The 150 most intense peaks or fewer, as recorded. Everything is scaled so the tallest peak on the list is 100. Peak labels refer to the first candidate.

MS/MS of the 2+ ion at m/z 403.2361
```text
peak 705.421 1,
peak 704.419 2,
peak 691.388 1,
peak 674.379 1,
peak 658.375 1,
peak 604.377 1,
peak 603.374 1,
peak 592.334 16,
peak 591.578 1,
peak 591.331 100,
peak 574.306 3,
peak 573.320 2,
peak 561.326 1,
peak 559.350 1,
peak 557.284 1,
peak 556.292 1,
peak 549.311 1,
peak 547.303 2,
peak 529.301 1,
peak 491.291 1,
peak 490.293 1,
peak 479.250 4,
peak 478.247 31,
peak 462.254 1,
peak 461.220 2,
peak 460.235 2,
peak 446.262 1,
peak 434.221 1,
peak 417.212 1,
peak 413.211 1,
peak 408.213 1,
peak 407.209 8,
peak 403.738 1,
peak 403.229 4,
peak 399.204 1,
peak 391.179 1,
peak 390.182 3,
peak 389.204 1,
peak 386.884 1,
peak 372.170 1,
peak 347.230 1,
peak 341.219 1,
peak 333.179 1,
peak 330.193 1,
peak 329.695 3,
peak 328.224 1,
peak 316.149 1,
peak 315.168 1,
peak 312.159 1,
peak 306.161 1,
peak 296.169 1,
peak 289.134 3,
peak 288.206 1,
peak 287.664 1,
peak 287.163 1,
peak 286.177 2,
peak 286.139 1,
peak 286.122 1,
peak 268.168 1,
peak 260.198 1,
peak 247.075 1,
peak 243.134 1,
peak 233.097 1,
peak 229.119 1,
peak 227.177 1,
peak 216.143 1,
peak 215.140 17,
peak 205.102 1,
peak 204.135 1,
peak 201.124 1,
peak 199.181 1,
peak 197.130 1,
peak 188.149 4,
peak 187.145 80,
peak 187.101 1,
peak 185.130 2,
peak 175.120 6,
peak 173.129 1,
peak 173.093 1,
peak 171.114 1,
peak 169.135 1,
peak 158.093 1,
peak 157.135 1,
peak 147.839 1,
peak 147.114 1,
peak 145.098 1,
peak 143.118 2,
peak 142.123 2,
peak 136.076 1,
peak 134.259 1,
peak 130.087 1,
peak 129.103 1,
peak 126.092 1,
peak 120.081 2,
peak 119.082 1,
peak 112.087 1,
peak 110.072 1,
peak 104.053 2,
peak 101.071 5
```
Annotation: 175.120 y1 | 306.161 y2 | 407.209 y3 | 478.247 y4 | 591.331 y5 | 296.169 y5++ | 704.419 y6 | 215.140 b2 | 328.224 b3 | 158.093 y1-NH3 | 289.134 y2-NH3 | 390.182 y3-NH3 | 460.235 y4-H2O | 461.220 y4-NH3 | 573.320 y5-H2O | 574.306 y5-NH3 | 287.163 y5-H2O++ | 197.130 b2-H2O | 187.145 a2 | 145.098 AT-CO internal | 157.135 IA-CO internal | 173.093 AT internal | 185.130 IA internal | 199.181 II-CO internal | 205.102 TM-CO internal | 227.177 II internal | 233.097 TM internal | 268.168 IAT-H2O internal | 286.177 IAT internal | 104.053 Imm-M | 112.087 Imm-R-NH3 | 188.149 a2 isotope | 216.143 b2 isotope | 287.664 y5-H2O++ isotope | 408.213 y3 isotope | 479.250 y4 isotope | 592.334 y5 isotope | 705.421 y6 isotope
Suggested sequence: TIIATMR (confidence 0.99)
Modifications: none
Matched intensity: 87%
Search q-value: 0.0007
Source protein: Phosphate-specific transport system accessory protein PhoU (DVU_1475, Q72C09)
Species: Nitratidesulfovibrio vulgaris
Residues the ladder does not order: none
Probable co-eluting peptide: MDIIEGK [z=2] - 147.114 y1 | 204.135 y2 | 247.075 b2 | 333.179 y3 | 446.262 y4 | 559.350 y5 | 674.379 y6

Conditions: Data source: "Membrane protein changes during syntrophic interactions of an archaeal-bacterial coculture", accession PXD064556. The study's record names Nitratidesulfovibrio vulgaris str. Hildenborough and Methanococcus maripaludis S2. The digesting enzyme was trypsin. How were the spectra acquired? On Orbitrap Exploris 480, using HCD.